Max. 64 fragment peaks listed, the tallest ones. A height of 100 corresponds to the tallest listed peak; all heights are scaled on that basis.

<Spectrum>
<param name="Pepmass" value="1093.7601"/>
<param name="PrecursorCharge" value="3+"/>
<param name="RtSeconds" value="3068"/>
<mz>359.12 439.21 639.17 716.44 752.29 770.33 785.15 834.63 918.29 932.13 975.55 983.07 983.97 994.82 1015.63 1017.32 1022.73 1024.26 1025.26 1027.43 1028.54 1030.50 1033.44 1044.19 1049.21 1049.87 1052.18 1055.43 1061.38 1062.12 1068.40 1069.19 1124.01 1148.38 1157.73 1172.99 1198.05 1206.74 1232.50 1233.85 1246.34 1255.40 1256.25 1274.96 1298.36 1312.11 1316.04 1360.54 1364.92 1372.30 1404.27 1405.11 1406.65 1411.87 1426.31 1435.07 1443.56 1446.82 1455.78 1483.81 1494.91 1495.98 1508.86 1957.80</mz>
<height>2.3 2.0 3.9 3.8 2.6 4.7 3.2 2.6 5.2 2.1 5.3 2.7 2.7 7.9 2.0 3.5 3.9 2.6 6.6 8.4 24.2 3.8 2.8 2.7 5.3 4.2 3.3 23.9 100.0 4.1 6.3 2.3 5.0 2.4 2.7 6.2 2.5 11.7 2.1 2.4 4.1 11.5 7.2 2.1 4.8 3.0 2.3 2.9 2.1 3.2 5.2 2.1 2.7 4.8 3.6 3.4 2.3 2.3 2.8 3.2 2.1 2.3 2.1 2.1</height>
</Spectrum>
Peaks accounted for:
359.12 → y3 +SPR
716.44 → y6 +EDI
1024.26 → y16^2
1255.40 → y20^2
1312.11 → y21^2 +I
770.33 → b7
1232.50 → b11
834.63 → y14-98^2
975.55 → y16-98^2
1068.40 → y18-98^2
1206.74 → y20-98^2
752.29 → b7-18
1028.54 → b9-18
1233.85 → b21-98^2
1298.36 → b22-98^2
1455.78 → b25-98^2
1061.38 → parent-98^3
Best match: LSLNNDIFEADS(+79.97)DS(+79.97)DQQS(+79.97)DTKEDISPR
Match confidence: 20%
Could also be: LSLNNDIFEADS(+79.97)DS(+79.97)DQQSDT(+79.97)KEDISPR (prob. 15%); LSLNNDIFEADS(+79.97)DS(+79.97)DQQSDTKEDIS(+79.97)PR (prob. 15%); LSLNNDIFEADS(+79.97)DSDQQS(+79.97)DT(+79.97)KEDISPR (prob. 10%); something else (prob. 40%)
Observed mass: 3278.258 Da

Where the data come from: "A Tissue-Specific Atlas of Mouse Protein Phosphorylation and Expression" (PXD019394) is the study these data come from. Biological source: Mus musculus. Sample details: run type: fraction series; material: testis; extract: phosphopeptides, SCX-IMAC enrichment; fraction: 2. Protease used: trypsin. The instrument was LTQ Orbitrap, and the fragmentation method was CID. Low-resolution MS/MS; allow 0.5 m/z on fragment masses.